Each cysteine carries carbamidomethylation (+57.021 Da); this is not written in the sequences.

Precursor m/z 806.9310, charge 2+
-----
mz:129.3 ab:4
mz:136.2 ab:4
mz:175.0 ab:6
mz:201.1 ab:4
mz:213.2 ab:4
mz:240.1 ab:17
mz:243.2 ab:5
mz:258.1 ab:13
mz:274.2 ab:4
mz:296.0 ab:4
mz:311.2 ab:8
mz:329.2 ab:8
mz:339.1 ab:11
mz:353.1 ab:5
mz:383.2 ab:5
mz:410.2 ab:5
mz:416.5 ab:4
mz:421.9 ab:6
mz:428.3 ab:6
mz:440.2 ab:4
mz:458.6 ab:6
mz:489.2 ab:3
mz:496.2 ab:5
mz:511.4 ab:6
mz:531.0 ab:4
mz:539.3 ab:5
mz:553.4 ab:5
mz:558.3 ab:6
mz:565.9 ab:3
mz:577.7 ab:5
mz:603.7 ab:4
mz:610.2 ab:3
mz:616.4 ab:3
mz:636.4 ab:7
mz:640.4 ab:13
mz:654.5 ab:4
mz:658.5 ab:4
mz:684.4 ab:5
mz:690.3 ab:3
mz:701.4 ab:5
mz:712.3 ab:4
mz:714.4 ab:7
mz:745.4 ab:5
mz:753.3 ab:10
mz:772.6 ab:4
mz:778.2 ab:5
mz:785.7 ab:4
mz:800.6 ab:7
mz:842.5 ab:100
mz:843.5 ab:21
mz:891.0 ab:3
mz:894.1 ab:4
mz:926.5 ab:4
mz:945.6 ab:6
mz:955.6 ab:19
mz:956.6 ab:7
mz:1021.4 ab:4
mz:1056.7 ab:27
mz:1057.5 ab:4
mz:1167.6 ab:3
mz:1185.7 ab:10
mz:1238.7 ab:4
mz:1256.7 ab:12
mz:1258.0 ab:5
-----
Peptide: GVTVAETLPEAEAAVR
Chance of being right: 0.99
Molecular formula: C69H117N19O25 | Calculated monoisotopic mass: 1611.8468 Da | Mass error: +0.4 ppm | Backbone bonds with an ion: 10 of 15 | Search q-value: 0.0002 | Protein: Phosphoribosylamine--glycine ligase (purD, A0AAX3WDQ7) | Location: 157-172 | Organism: Methylorubrum extorquens | Order not shown by the fragments: G1-T3, A11-A14
Ion assignments:
175.0,y(1)
240.1,b(3)-18
258.1,b(3)
274.2,y(2)
329.2,a(4)
339.1,b(4)-18
421.9,y(8)^2+
428.3,b(5)
539.3,b(6)-18
616.4,y(6)
640.4,b(7)-18
658.5,b(7)
745.4,y(7)
753.3,b(8)-18
842.5,y(8)
843.5,y(8) isotope
955.6,y(9)
956.6,y(9) isotope
1056.7,y(10)
1057.5,y(10) isotope
1167.6,y(11)-18
1185.7,y(11)
1238.7,y(12)-18
1256.7,y(12)

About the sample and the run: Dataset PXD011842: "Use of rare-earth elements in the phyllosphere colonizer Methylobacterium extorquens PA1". The biological source of the sample is Methylorubrum extorquens PA1. The sample: strain: PA1; material: bacterial cells. Protease for the digest: trypsin. Fragmentation was carried out by HCD, with Orbitrap Fusion as the instrument. Low-resolution MS/MS; allow 0.5 m/z on fragment masses.